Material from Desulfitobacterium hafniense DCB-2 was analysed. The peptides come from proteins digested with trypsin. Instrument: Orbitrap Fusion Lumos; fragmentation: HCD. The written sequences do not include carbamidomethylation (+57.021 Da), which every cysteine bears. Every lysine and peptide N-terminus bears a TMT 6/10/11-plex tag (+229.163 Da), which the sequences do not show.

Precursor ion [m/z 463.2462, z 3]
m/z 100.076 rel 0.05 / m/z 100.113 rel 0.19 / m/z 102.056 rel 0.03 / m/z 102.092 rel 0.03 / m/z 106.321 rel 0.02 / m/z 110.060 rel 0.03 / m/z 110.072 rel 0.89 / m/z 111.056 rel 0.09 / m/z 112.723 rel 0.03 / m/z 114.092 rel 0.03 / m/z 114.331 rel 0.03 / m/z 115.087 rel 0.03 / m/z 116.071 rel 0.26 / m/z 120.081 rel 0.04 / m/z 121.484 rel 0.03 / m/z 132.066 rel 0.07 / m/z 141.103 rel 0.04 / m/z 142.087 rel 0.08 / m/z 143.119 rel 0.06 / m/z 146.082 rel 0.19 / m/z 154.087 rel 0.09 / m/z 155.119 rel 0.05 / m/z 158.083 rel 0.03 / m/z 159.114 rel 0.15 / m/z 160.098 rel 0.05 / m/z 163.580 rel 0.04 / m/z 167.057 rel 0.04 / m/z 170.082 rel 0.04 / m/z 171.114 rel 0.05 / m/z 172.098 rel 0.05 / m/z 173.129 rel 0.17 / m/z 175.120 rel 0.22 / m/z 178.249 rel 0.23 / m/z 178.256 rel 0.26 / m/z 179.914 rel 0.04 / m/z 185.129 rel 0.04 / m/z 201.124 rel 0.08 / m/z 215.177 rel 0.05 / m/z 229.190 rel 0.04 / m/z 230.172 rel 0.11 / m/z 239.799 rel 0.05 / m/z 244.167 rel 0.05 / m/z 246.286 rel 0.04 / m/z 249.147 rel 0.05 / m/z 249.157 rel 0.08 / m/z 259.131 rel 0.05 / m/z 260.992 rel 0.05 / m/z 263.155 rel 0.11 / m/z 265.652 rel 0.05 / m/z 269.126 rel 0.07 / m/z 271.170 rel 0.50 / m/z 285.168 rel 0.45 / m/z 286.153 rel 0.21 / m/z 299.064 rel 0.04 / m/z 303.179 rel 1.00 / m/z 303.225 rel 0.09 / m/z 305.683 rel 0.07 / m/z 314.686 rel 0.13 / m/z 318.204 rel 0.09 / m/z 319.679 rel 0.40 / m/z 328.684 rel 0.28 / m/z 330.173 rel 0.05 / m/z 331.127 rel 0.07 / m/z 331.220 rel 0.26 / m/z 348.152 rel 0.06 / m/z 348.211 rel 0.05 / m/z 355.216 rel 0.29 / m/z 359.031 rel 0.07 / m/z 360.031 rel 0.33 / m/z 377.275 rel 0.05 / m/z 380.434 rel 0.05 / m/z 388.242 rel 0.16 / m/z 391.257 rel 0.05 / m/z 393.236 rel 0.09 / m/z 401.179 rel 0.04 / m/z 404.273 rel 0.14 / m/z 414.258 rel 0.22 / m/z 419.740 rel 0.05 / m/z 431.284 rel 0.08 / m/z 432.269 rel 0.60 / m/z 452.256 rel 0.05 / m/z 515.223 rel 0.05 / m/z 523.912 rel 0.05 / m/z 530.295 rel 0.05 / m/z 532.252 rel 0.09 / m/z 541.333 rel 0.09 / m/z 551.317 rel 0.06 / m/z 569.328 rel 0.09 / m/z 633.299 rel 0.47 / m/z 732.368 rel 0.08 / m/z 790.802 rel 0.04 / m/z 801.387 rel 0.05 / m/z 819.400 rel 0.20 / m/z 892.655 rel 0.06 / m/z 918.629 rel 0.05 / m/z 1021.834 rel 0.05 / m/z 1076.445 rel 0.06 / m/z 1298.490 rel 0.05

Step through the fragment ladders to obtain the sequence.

Precursor at m/z 463.2462 and 3+, hence neutral mass 1386.717 Da.

In the y series, reading runs from the C-terminus and begins at water plus a proton (19.018):
y1 175.120: +156.102 = R
y2 303.179: +128.059 = Q
y4 532.252: +229.073 = a mass that would fit D + N
y5 633.299: +101.047 = T
y6 732.368: +99.069 = V
y7 819.400: +87.032 = S
MH+ minus the last y ion: 568.32 = residues not identified by this step

We read the b series from the N-terminus, starting from a proton (1.007):
b1 331.220: +330.213 = T with the terminal +229.16
b2 432.269: +101.049 = T
b3 569.328: +137.059 = H

What the steps support is TTHSVT(229.073 Da)QR; they leave the rest open.

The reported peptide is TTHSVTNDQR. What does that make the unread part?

229.073 Da is ND, whose residues add up to 229.070.
Peptide mass: 1386.705 Da (calculated).

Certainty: secure, 99%
Matched peaks: y2 (303.179) | immonium H (110.072) | b2 (432.269) | y5 (633.299) | b3++ (285.168) | b4-H2O++ (319.679) | b4++ (328.684) | b1 (331.220) | y1 (175.120) | b2-H2O (414.258) | y2-NH3 (286.153) | y7 (819.400) | internal-VT-CO (173.129) | a2 (404.273) | tag ion (230.172) | b3 (569.328) | y4 (532.252) | a3 (541.333) | a1 (303.225) | y6 (732.368) | internal-VT (201.124) | internal-TND (331.127) | b3-H2O (551.317) | b6-H2O++ (419.740) | y4-NH3 (515.223) | y7-H2O (801.387) | y3-NH3 (401.179)